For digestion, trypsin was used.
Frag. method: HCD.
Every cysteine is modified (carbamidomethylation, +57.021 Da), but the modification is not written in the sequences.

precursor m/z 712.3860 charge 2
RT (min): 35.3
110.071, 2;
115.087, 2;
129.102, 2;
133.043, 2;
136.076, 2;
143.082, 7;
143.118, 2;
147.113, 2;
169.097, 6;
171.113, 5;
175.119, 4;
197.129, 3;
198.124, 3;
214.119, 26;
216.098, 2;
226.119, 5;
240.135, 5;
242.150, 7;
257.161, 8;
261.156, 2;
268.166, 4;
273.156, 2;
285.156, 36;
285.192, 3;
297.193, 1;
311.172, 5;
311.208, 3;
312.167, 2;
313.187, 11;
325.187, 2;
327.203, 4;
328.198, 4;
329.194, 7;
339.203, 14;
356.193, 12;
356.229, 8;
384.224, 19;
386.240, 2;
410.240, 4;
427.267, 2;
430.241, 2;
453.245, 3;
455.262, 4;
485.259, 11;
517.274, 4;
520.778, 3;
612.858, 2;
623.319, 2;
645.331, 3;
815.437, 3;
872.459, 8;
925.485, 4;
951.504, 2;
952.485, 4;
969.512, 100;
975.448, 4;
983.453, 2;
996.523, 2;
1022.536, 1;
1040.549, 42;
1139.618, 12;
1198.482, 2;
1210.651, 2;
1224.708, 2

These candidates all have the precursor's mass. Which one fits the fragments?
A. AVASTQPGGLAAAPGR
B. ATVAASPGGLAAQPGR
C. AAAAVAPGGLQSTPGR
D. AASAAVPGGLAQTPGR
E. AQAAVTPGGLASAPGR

Candidate C.

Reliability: firm
Explained peaks: 969.512 [y10], 1040.549 [y11], 285.156 [b4], 214.119 [b3], 384.224 [b5], 339.203 [internal AVAP], 1139.618 [y12], 356.193 [internal GGLQ], 485.259 [y10++], 313.187 [internal AAAV], 356.229 [a5], 872.459 [y9], 257.161 [a4], 329.194 [y3], 143.082 [b2], 242.150 [internal LQ], 169.097 [internal AP], 171.113 [internal AV], 226.119 [internal APG], 268.166 [internal VAP], 175.119 [y1], 517.274 [y5], 952.485 [y10-NH3], 455.262 [b6], 815.437 [y8], 520.778 [y11++], 645.331 [y6], 453.245 [internal PGGLQ], 143.118 [internal AV-CO], 427.267 [a6], 312.167 [y3-NH3], 216.098 [internal QS], 951.504 [y10-H2O], 115.087 [a2], 430.241 [y4], 1210.651 [y13], 325.187 [internal VAPG], 1022.536 [y11-H2O]